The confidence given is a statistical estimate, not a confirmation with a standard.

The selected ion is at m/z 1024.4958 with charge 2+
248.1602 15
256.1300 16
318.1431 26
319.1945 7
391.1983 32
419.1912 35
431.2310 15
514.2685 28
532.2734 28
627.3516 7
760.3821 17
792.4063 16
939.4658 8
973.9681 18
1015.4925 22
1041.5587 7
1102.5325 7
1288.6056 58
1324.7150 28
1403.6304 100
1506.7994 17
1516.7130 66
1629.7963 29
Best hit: TPGYLIDGEYFSGTDLATK [favoured, 65%]; TPGYLIDGEYFSASDLATK [outside chance, 25%]
Peak labels, taking the likeliest candidate:
1403.6304 → y13
1516.7130 → y14
1288.6056 → y12
419.1912 → b4
391.1983 → a4
1629.7963 → y15
514.2685 → b5-H2O
532.2734 → b5
318.1431 → PGY internal
1015.4925 → prec-H2O++
973.9681 → y18++
760.3821 → b7
792.4063 → y8
256.1300 → b3
248.1602 → y2
939.4658 → y9
1102.5325 → y10
319.1945 → y3
627.3516 → b6-H2O

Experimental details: The sample was taken from Pseudomonas putida KT2440. The protease used was trypsin. The spectra were recorded on LTQ Orbitrap XL.